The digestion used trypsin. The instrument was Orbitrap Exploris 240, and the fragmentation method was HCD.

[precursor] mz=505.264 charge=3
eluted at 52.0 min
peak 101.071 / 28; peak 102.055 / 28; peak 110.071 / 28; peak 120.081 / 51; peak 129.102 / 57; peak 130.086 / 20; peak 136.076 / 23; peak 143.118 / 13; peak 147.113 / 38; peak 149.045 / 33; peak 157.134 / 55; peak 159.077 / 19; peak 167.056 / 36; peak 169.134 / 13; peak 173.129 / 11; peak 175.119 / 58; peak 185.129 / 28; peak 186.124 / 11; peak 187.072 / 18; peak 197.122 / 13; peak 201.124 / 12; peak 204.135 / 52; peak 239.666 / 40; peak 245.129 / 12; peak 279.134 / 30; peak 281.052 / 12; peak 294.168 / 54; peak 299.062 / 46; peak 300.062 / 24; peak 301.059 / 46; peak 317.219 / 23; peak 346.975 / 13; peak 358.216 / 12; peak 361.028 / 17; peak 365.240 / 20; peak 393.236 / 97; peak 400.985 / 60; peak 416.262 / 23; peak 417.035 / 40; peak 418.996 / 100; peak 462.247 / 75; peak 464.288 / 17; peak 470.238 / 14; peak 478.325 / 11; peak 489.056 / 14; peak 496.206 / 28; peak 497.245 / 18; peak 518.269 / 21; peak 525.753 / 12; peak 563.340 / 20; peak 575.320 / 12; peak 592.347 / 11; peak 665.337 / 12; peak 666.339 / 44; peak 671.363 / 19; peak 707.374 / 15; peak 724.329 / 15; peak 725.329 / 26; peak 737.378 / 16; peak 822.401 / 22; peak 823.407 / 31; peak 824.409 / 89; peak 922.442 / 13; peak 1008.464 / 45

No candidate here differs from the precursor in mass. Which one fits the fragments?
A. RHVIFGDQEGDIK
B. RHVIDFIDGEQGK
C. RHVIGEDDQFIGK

C fits best. Matches (b and y ions) = 5 for A, 6 for B and 14 for C.

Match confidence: very high, 99%
Identified fragments: immonium Q 101.071, immonium E 102.055, immonium H 110.071, immonium F 120.081, y1-H2O+ 129.102, y1-NH3+ 130.086, y1+ 147.113, y2-H2O+ 186.124, b3++ 197.122, y2+ 204.135, b2+ 294.168, y3+ 317.219, a3+ 365.240, b3+ 393.236, y4+ 464.288, b9++ 525.753, b5+ 563.340, y5-NH3+ 575.320, y5+ 592.347, y6+ 707.374, y7+ 822.401, b8+ 922.442, y9+ 1008.464